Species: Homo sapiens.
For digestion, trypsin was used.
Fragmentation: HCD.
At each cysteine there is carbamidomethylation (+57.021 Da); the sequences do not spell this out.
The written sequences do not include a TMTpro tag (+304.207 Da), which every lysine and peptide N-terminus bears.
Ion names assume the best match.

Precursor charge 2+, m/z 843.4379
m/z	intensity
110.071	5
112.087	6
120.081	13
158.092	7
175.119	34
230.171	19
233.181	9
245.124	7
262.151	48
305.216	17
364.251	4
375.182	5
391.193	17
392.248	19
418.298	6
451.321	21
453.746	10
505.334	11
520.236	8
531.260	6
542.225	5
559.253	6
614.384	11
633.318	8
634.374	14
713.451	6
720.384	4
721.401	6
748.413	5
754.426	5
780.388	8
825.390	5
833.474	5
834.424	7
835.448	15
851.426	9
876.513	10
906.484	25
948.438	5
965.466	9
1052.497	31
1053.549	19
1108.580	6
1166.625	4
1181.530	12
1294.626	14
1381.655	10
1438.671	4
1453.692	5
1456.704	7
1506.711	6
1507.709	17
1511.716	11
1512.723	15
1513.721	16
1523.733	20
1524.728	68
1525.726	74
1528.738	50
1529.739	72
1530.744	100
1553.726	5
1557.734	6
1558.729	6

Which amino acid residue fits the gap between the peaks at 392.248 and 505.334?
gap=113.086; residue=leucine or isoleucine (L/I); residue mass=113.084

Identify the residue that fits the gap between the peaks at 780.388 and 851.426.
With a residue mass of 71.037, alanine (A) matches the gap of 71.038.

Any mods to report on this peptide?
None to report.

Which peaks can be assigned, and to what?
y1 = 175.119, y2 = 262.151, y3 = 391.193, y4 = 520.236, y5 = 633.318, y6 = 780.388, y7 = 851.426, y8 = 965.466, y9 = 1052.497, y11 = 1294.626, b1 = 392.248, b2 = 505.334, b3 = 634.374, b4 = 721.401, b5 = 835.448, b6 = 906.484, b7 = 1053.549, y1-17 = 158.092, y2-17 = 245.124, y8-17 = 948.438, a1 = 364.251, p-18^2 = 834.424, immonium R-17 = 112.087, immonium F = 120.081, whole tag = 305.216

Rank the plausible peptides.
SIESNAFIEESR (confidence 99%)

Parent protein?
Protein Smaug homolog 2 (SAMD4B, Q5PRF9), residues 112 to 123.

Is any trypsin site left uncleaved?
Count: 0.